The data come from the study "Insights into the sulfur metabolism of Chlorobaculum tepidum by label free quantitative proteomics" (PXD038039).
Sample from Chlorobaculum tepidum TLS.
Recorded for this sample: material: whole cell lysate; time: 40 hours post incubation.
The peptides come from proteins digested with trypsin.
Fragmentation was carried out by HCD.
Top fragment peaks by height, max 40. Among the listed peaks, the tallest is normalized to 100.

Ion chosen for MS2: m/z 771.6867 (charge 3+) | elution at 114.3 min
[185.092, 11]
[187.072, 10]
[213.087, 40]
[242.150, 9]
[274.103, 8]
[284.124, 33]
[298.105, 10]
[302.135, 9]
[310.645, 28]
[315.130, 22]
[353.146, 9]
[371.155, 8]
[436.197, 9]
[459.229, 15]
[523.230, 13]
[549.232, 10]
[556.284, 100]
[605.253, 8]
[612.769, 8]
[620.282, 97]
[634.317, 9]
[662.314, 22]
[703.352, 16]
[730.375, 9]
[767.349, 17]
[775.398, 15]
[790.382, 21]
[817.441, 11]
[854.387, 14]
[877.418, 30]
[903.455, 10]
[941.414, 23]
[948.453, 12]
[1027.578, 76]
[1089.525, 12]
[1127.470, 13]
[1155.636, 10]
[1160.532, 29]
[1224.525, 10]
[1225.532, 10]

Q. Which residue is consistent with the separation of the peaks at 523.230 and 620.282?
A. Measured gap 97.052 versus residue mass 97.053: a match to proline (P).

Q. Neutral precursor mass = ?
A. Computed: 2312.038 Da. Method: (m/z − 1.00728) × 3.

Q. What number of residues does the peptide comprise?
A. 22 residues.

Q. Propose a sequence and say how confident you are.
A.
1. FSGEQLIQGEPDASSFPSGGM[+15.9949]R 0.99

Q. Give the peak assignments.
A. SGE internal (274.103); GEP internal (284.124); y6(2+) (310.645); GEQ internal (315.130); PDAS internal (371.155); y4 (436.197); y5-64 (459.229); y5 (523.230); b5 (549.232); y6-64 (556.284); PDASSF internal (605.253); y12(2+) (612.769); y6 (620.282); a6 (634.317); b6 (662.314); y7-64 (703.352); y7 (767.349); b7 (775.398); y8-64 (790.382); y8 (854.387); y9-64 (877.418); b8 (903.455); y9 (941.414); y10-64 (948.453); b10 (1089.525); y11 (1127.470); y12-64 (1160.532); y12 (1224.525); y12 13C (1225.532)

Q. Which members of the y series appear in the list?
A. y4, y5, y6, y7, y8, y9, y11 and y12.

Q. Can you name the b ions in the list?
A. b5, b6, b7, b8 and b10.

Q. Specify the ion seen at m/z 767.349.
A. The signal at m/z 767.349 corresponds to y7, namely the last 7 residues (FPSGGMR), charge 1+.